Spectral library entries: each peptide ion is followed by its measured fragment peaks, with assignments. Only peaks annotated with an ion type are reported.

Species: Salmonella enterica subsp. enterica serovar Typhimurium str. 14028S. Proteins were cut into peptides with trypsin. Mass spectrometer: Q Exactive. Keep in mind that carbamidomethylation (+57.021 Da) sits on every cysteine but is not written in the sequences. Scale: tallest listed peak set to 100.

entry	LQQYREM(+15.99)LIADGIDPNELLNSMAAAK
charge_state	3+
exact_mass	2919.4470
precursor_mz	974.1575
Mass      intensity annotation
212.104   8         internal PN
218.151   7         y2
242.150   7         b2
341.146   10        internal PNE
360.227   5         y4
483.229   8         b7++
578.297   13        y6
692.341   22        y7
805.421   23        y8
918.512   15        y9
1047.566  8         y10
1078.539  36        b8
1161.587  8         y11
1191.624  18        b9
1258.640  100       y12
1262.646  11        b10
1373.676  52        y13
1434.717  15        b12
1547.780  13        b13
1598.819  11        b14-CH4SO
1662.799  16        b14
Confidence: 99%

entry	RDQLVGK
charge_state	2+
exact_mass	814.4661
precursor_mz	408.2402
Mass      intensity annotation
72.082    12        immonium V
84.081    11        immonium K-NH3
86.097    7         immonium L/I
129.102   12        y1-H2O
130.087   6         y1-NH3
147.113   8         y1
186.124   6         y2-H2O
187.108   2         y2-NH3
204.135   24        y2
272.136   3         b2
303.202   4         y3
399.239   2         precursor-H2O++
399.729   2         precursor-NH3++
400.192   9         b3
485.282   7         a4
496.256   1         b4-NH3
513.279   29        b4
584.353   18        a5
612.348   19        b5
669.374   7         b6
815.473   100       precursor
Confidence: 99%